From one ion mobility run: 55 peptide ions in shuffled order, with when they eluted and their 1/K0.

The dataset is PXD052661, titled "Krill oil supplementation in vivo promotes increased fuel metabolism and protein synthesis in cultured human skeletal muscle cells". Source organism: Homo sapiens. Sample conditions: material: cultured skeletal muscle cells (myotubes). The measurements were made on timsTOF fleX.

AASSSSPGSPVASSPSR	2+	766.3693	9.3	0.908
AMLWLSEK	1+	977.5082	29.4	1.273
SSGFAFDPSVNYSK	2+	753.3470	28.9	0.910
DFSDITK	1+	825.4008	17.2	1.196
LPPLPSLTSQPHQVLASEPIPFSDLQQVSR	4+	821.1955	50.1	0.924
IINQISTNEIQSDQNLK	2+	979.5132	24.4	1.048
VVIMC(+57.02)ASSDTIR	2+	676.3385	22.6	0.895
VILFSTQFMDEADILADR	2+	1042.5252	56.0	1.078
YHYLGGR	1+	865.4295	8.3	1.202
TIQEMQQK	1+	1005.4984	8.1	1.271
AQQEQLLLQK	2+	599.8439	18.1	0.859
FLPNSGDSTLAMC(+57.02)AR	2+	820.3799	26.4	0.953
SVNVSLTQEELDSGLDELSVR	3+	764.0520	44.3	0.929
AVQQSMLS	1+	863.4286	16.5	1.223
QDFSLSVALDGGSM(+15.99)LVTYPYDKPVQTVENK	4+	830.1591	38.7	0.936
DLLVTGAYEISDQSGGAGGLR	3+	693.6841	38.2	0.902
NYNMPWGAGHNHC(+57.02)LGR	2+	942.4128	18.0	1.011
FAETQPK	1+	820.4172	7.8	1.168
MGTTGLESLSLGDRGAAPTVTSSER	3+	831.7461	61.5	0.940
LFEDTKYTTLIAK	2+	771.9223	28.6	0.998
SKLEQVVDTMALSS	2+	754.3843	33.6	0.939
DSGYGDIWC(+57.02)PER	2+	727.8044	28.9	0.892
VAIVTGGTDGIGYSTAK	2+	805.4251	24.8	0.973
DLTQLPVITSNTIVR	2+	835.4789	43.5	0.971
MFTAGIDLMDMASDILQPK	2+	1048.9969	62.0	1.147
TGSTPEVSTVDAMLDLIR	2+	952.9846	54.7	1.033
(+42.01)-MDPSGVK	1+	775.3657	16.0	1.163
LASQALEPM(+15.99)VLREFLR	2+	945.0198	49.9	1.053
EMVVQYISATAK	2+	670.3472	27.9	0.891
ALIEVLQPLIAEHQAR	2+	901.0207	41.5	1.019
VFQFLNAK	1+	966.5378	28.1	1.275
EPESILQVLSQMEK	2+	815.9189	53.0	0.963
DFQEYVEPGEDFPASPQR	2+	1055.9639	33.9	1.070
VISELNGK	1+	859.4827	10.9	1.229
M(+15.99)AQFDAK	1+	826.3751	7.7	1.200
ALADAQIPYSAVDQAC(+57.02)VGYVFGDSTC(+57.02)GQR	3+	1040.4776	44.7	0.970
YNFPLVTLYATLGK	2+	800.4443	54.7	0.948
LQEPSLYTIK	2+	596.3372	26.2	0.861
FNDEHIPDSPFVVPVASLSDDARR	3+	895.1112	38.4	1.013
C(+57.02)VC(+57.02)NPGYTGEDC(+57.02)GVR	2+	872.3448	13.7	0.940
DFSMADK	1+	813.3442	13.8	1.189
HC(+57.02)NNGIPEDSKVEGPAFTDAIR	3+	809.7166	23.5	0.896
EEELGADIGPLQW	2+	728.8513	46.6	0.889
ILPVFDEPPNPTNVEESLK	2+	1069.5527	44.2	1.079
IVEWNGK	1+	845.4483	13.6	1.219
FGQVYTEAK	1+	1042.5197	13.4	1.275
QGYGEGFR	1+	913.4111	11.1	1.247
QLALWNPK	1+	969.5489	26.5	1.275
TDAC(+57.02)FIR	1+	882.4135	14.9	1.248
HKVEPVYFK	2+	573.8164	10.4	0.861
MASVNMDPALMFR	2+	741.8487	40.0	0.920
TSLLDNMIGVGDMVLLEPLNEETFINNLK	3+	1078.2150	65.3	1.012
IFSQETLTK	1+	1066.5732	17.7	1.275
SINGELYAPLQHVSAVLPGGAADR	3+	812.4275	41.4	0.867
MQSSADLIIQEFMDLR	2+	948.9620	58.3	1.025